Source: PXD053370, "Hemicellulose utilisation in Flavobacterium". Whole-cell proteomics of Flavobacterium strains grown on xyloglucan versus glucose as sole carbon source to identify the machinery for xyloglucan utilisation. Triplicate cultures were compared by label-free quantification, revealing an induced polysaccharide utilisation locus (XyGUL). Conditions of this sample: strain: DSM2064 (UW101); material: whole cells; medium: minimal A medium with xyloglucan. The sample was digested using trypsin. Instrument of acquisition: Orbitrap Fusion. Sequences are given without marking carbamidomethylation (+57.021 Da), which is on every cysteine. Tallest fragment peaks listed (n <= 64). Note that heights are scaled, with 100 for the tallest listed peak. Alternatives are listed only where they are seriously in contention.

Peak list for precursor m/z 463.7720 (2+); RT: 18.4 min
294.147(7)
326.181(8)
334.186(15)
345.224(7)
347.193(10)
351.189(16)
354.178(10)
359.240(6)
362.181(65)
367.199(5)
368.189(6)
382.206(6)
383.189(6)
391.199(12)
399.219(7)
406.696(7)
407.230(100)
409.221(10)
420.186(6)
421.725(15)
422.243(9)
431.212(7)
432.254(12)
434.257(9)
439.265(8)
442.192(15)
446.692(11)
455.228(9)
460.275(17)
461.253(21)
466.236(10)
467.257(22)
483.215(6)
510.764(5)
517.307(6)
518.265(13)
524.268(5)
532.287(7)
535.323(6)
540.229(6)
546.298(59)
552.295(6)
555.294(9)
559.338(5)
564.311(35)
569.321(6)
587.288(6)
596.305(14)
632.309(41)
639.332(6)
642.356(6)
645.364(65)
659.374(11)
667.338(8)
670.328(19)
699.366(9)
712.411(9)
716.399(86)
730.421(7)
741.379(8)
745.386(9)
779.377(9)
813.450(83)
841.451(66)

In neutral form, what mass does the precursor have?
925.529 Da; that is (m/z − 1.00728) times 2.

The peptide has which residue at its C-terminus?
Arginine, symbol R.

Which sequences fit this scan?
LPAVNSAVR (secure, 99%)

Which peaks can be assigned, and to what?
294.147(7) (n/a)
326.181(8) (n/a)
334.186(15) (n/a)
345.224(7) (y3)
347.193(10) (n/a)
351.189(16) (n/a)
354.178(10) (n/a)
359.240(6) (n/a)
362.181(65) (n/a)
367.199(5) (n/a)
368.189(6) (n/a)
382.206(6) (internal-PAVN)
383.189(6) (n/a)
391.199(12) (n/a)
399.219(7) (n/a)
406.696(7) (n/a)
407.230(100) (y8(2+))
409.221(10) (n/a)
420.186(6) (n/a)
421.725(15) (n/a)
422.243(9) (n/a)
431.212(7) (n/a)
432.254(12) (y4)
434.257(9) (n/a)
439.265(8) (n/a)
442.192(15) (n/a)
446.692(11) (n/a)
455.228(9) (n/a)
460.275(17) (n/a)
461.253(21) (n/a)
466.236(10) (n/a)
467.257(22) (n/a)
483.215(6) (n/a)
510.764(5) (n/a)
517.307(6) (n/a)
518.265(13) (n/a)
524.268(5) (n/a)
532.287(7) (n/a)
535.323(6) (n/a)
540.229(6) (n/a)
546.298(59) (y5)
552.295(6) (n/a)
555.294(9) (n/a)
559.338(5) (n/a)
564.311(35) (b6-H2O)
569.321(6) (n/a)
587.288(6) (n/a)
596.305(14) (n/a)
632.309(41) (n/a)
639.332(6) (n/a)
642.356(6) (n/a)
645.364(65) (y6)
659.374(11) (n/a)
667.338(8) (n/a)
670.328(19) (n/a)
699.366(9) (y7-NH3)
712.411(9) (n/a)
716.399(86) (y7)
730.421(7) (n/a)
741.379(8) (n/a)
745.386(9) (n/a)
779.377(9) (n/a)
813.450(83) (y8)
841.451(66) (n/a)

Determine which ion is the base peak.
Assignment for m/z 407.230: y8(2+), i.e. the last 8 residues (PAVNSAVR), charge 2+.

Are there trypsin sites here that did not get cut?
Zero.